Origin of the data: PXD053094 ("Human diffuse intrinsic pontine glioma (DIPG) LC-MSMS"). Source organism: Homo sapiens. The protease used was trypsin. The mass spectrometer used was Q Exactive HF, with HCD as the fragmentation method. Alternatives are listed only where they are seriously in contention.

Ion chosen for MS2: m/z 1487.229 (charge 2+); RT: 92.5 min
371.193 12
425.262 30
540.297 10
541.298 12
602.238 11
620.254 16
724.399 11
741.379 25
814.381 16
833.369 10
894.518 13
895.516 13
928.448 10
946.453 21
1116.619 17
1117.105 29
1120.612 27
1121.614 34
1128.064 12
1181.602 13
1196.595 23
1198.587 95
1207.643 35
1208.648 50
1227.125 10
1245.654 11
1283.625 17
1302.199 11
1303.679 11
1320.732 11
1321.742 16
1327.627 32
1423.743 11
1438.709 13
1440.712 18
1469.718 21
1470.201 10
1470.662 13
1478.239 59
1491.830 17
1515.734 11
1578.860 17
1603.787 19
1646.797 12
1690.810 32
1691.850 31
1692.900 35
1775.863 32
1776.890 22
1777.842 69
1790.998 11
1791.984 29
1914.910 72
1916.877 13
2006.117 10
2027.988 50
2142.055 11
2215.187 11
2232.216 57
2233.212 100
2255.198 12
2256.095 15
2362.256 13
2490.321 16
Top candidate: EFEDVVNILHSSYLEPTSVTNFNYR (confidence 99%)
Intensity explained: 39%
Bonds covered: 13 of 24
Protein's organism: Homo sapiens
Measured neutral mass: 2972.443 Da
Fragment assignments:
b5-H2O 602.238
b5 620.254
y6 814.381
b7 833.369
b8-H2O 928.448
b8 946.453
y19^2+ 1128.064
b10 1196.595
y10 1198.587
y21^2+ 1227.125
b11 1283.625
y11 1327.627
y12 1440.712
y13 1603.787
b14 1646.797
y14 1690.810
b15 1775.863
y15 1777.842
y16 1914.910
y17 2027.988
b19-H2O 2142.055